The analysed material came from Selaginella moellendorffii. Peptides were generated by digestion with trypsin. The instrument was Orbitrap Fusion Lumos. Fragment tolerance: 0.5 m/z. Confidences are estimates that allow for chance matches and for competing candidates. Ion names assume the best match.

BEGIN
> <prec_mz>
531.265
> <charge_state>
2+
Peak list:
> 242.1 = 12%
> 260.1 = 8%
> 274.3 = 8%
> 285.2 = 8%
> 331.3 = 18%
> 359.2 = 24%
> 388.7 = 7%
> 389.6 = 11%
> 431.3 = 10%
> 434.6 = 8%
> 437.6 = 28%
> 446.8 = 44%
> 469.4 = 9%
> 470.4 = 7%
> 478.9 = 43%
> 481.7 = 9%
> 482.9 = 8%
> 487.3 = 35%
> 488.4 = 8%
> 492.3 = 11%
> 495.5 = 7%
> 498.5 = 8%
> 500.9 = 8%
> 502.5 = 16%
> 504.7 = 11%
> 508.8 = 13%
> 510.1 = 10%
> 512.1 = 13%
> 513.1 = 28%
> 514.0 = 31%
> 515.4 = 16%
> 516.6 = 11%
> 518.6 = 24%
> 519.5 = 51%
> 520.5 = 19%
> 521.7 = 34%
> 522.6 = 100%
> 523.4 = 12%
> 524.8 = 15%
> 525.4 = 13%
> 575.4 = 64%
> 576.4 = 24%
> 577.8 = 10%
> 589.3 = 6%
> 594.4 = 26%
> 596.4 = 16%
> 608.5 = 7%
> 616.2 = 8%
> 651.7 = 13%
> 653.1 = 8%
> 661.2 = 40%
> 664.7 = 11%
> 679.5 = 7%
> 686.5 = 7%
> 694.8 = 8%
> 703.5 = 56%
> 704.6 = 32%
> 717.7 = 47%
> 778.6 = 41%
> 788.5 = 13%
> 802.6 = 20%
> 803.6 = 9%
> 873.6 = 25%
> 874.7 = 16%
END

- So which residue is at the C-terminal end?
  Arginine, R.

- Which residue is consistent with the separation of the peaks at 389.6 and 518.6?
  It works out to 129.0, which fits glutamate (E) (residue mass 129.0).

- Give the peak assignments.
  {"274.3": "y2", "389.6": "y3", "518.6": "y4", "575.4": "y5", "703.5": "y6", "802.6": "y7", "873.6": "y8", "437.6": "y8++", "260.1": "b3", "359.2": "b4", "487.3": "b5", "788.5": "b8", "686.5": "y6-NH3", "242.1": "b3-H2O", "331.3": "a4", "522.6": "prec-H2O++", "488.4": "b5 M+1", "576.4": "y5 M+1", "704.6": "y6 M+1", "803.6": "y7 M+1", "874.7": "y8 M+1"}

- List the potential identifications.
  STAVQGEDVR - very high

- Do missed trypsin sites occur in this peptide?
  Zero missed sites.